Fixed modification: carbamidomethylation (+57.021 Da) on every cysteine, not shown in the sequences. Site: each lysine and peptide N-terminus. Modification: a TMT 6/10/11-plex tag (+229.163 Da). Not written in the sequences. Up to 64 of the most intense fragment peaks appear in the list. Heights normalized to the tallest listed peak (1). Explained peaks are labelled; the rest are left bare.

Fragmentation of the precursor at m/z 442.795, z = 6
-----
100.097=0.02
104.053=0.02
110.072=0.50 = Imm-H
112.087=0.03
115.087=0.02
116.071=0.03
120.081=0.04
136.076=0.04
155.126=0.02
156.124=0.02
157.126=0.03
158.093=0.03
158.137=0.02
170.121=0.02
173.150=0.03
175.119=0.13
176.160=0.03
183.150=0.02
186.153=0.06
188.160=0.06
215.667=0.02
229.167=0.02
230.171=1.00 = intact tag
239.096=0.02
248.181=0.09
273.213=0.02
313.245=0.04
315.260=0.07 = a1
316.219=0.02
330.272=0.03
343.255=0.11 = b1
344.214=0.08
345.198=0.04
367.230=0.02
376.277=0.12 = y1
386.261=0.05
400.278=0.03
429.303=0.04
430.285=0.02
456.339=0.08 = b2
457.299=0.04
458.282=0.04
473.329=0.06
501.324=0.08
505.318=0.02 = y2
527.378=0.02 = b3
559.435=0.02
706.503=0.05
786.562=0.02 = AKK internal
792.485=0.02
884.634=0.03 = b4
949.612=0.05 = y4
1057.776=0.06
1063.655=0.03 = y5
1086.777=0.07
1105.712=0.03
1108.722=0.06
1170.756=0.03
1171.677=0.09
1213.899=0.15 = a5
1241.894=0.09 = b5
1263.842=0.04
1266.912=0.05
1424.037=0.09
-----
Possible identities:
  ILAKKPIHNSKEK | 99%
PTMs: only the fixed ones
Bonds covered: 9 of 12
Order taken from the database: P6-H8, S10-K11

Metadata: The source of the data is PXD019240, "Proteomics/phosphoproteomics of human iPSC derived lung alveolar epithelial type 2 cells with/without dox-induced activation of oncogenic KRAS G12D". Biological source: Homo sapiens. Recorded for this sample: strain: iPSC line with NKX2-1 GFP and SFTPC tdTomato reporters; material: iPSC-derived alveolar epithelial type 2 cells; genotype: doxycycline-inducible KRAS G12D in AAVS1; extract: whole proteome; tmt mix: doxycycline vs vehicle. The protease here was trypsin. Run on Q Exactive HF-X. Note that fragments of known charge are reported as if singly charged.